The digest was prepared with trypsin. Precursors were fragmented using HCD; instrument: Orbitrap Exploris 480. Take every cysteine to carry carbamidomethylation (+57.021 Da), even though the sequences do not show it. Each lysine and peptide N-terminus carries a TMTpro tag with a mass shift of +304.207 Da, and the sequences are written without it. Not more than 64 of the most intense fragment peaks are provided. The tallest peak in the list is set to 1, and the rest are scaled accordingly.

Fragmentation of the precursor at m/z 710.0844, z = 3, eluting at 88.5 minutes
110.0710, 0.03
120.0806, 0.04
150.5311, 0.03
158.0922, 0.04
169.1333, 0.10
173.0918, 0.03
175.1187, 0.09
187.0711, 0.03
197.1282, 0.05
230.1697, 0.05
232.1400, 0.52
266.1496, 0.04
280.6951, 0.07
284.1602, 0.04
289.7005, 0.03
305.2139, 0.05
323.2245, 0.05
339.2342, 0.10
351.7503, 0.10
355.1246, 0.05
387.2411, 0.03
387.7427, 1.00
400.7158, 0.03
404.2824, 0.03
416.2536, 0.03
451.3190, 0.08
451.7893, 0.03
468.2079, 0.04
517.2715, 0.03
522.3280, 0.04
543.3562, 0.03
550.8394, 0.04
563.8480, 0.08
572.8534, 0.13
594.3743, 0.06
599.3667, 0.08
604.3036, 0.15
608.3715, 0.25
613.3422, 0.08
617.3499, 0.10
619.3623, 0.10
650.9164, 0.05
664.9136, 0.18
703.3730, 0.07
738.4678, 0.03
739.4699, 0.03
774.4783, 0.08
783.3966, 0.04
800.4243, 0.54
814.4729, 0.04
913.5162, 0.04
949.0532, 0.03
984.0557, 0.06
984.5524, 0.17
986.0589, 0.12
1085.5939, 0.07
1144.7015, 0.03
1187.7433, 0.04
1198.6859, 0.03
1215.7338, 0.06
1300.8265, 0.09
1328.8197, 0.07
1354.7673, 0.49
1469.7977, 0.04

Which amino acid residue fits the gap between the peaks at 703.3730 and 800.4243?
The observed gap, 97.0513, agrees with the residue mass of proline (P), 97.0528.

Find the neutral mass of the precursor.
2127.231 Da [(m/z − 1.00728) × 3].

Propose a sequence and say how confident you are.
VRVN(deam)GVLTALPVSVADGR
Certainty: 99%

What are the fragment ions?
[(158.0922, "y1-NH3"), (169.1333, "internal PV-CO"), (173.0918, "internal TA"), (175.1187, "y1"), (187.0711, "internal AD"), (197.1282, "internal PV"), (232.1400, "y2"), (266.1496, "internal PVS-H2O"), (280.6951, "b2(2+)"), (284.1602, "internal PVS"), (305.2139, "intact tag"), (387.7427, "b4(2+)"), (400.7158, "y8(2+)"), (404.2824, "b1"), (416.2536, "b5(2+)"), (517.2715, "y5"), (522.3280, "b7(2+)"), (543.3562, "b2-NH3"), (563.8480, "b8-H2O(2+)"), (572.8534, "b8(2+)"), (599.3667, "b9-H2O(2+)"), (604.3036, "y6"), (608.3715, "b9(2+)"), (664.9136, "b10(2+)"), (703.3730, "y7"), (774.4783, "b4"), (783.3966, "y8-NH3"), (800.4243, "y8"), (814.4729, "b5-NH3"), (913.5162, "y9"), (949.0532, "b16(2+)"), (984.5524, "y10"), (1085.5939, "y11"), (1144.7015, "b8"), (1187.7433, "a9"), (1198.6859, "y12"), (1215.7338, "b9"), (1300.8265, "a10"), (1328.8197, "b10"), (1354.7673, "y14"), (1469.7977, "y15")]

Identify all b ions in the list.
b1, b2, b4, b5, b7, b8, b9, b10 and b16.

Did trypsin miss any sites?
It contains 1, located after R2.

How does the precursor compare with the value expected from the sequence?
With a calculated m/z of 710.0852, the error comes to -1.1 ppm.

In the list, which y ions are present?
y1, y2, y5, y6, y7, y8, y9, y10, y11, y12, y14 and y15.